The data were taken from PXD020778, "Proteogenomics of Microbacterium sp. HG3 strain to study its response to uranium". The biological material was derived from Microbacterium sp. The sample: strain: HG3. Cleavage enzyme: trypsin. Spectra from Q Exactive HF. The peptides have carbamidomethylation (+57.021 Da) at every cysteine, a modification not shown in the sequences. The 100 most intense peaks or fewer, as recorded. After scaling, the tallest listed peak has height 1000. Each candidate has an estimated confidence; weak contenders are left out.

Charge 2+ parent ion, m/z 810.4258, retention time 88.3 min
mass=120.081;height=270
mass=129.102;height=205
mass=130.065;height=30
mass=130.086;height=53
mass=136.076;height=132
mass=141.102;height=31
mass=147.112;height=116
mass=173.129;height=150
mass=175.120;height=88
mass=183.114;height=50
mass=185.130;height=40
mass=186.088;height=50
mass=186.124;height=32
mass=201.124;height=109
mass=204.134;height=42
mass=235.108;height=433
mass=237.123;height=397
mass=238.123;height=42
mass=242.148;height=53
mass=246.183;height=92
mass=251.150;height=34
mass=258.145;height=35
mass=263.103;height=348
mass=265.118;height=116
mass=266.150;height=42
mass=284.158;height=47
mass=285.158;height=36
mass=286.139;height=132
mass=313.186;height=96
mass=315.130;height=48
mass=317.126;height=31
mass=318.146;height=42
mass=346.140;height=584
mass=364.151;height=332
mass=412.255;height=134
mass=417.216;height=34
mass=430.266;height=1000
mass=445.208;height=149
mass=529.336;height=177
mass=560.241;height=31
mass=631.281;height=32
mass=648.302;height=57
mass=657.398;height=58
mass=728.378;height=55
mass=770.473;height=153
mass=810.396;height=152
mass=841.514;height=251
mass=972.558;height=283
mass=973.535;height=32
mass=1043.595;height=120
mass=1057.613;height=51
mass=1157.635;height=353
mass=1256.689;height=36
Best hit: DFTVNAMALQVPSVK - 0.99
Modifications: none; Formula: C72H118N18O22S; Calculated mass: 1618.8389 Da; Mass error: -1.1 ppm; Matched intensity: 78%; Bonds covered: 12 of 14; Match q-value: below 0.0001; Order taken from the database: D1-F2, P12-S13
Peak labels: 430.266 is y4; 346.140 is b3-H2O; 235.108 is a2; 1157.635 is y11; 263.103 is b2; 364.151 is b3; 972.558 is y9; 120.081 is imm F; 841.514 is y8; 129.102 is y1-H2O; 529.336 is y5; 770.473 is y7; 173.129 is int TV-CO; 445.208 is b4-H2O; 412.255 is y4-H2O; 1043.595 is y10; 147.112 is y1; 201.124 is int TV; 313.186 is int ALQ; 246.183 is y2; 657.398 is y6; 648.302 is b6; 130.086 is y1-NH3; 242.148 is int LQ; 183.114 is int TV-H2O; 186.088 is int NA; 185.130 is int AL; 1256.689 is y12; 285.158 is int VNA; 631.281 is b6-NH3; 317.126 is int NAM; 560.241 is b5-NH3